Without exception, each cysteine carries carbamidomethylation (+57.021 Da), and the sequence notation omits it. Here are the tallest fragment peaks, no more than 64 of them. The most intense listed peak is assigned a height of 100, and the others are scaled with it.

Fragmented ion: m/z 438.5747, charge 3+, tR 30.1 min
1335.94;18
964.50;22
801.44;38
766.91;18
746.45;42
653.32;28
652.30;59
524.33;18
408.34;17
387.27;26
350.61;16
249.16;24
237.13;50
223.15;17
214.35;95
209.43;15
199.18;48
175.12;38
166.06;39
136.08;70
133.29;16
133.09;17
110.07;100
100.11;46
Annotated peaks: 175.12: y1, 387.27: y3, 524.33: y4, 801.44: y7, 964.50: y8, 237.13: b2, 110.07: immonium H, 136.08: immonium Y
First choice: VHLYGGYHVLR (prob. 0.99)
Mods: none; Error: -1.3 ppm; Explained intensity: 41%; Backbone bonds with an ion: 6 of 10; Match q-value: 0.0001; Protein match: Putative short-chain type dehydrogenase/reductase Rv0148 (Rv0148, P96825); Residues: 122-132; Organism: Mycobacterium tuberculosis; Order not fixed by the main ion series: V1-H2, G5-Y7, V9-L10

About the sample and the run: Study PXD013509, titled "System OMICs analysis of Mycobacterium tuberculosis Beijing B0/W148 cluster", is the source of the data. Biological source: Mycobacterium tuberculosis. Conditions of this sample: material: cells; medium: Middlebrook 7H9 with OADC; extract: whole-cell lysate, in-gel trypsin digest. Enzyme: trypsin. Spectra were acquired on Q Exactive.